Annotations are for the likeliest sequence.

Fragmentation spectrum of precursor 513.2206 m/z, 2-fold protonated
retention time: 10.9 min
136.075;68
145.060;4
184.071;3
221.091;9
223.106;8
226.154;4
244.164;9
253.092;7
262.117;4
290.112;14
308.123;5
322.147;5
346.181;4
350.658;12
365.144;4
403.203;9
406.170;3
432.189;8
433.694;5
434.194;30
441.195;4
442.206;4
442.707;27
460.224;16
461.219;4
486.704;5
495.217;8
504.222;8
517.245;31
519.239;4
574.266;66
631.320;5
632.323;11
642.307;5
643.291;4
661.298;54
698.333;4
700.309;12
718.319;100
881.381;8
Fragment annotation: 718.319 -> y10, 136.075 -> immonium Y, 574.266 -> y8, 661.298 -> y9, 517.245 -> y7, 460.224 -> y6, 290.112 -> b3-H2O, 700.309 -> y10-H2O, 350.658 -> y10-H2O++, 221.091 -> internal YG, 403.203 -> y5, 881.381 -> y11, 432.189 -> y11-H2O++, 322.147 -> y9-H2O++, 308.123 -> b3, 365.144 -> b4, 346.181 -> y4, 441.195 -> y11++, 145.060 -> b2, 643.291 -> y9-H2O
Suggested sequence: GSYGSGGGGGGGR, probability 99%
Mods: none | Precursor mass error: -5.4 ppm | Intensity explained: 73% | Cleavages seen: 8 of 12 | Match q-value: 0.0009 | Precursor neutral mass: 1024.427 Da | Order not fixed by the main ion series: G1-S2, G10-R13

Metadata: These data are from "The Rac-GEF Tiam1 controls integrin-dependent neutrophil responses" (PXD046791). Species sampled: Mus musculus. Conditions of this sample: material: neutrophils; treatment: fMLP; bait GST-Rac1-G15A; extract: GST-Rac1-G15A pull-down, high-pH reversed-phase fractions. The proteins were cleaved with trypsin. The peptide ions were fragmented by HCD; the mass spectrometer was Orbitrap Fusion Lumos.